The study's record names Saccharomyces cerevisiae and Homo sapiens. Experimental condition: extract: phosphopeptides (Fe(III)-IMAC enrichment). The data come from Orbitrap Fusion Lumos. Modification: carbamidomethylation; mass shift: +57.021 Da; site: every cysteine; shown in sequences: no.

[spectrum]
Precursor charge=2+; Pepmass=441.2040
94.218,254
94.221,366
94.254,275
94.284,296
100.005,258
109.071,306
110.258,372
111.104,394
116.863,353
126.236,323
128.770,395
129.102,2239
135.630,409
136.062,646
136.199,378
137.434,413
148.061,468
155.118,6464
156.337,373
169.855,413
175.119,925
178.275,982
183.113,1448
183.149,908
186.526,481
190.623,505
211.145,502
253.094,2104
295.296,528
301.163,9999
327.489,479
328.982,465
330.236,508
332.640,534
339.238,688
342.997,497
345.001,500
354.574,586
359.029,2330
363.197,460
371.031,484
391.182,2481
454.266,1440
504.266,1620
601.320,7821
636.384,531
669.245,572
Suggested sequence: S[Phospho]IPLEDK
P(correct): 98%
Mods: phosphorylation on S1 | Theoretical neutral mass: 880.3943 Da | Precursor mass error: -1.0 ppm | Share of listed intensity explained: 52% | Bond coverage: 3 of 6 | Order taken from the database: S1-I2, E5-K7
Identified fragments: 301.163 -> y5^2 | 601.320 -> y5 | 391.182 -> y3 | 129.102 -> y1-18 | 253.094 -> a2 | 504.266 -> y4 | 183.113 -> b2-98 | 183.149 -> int IP-28 | 211.145 -> int IP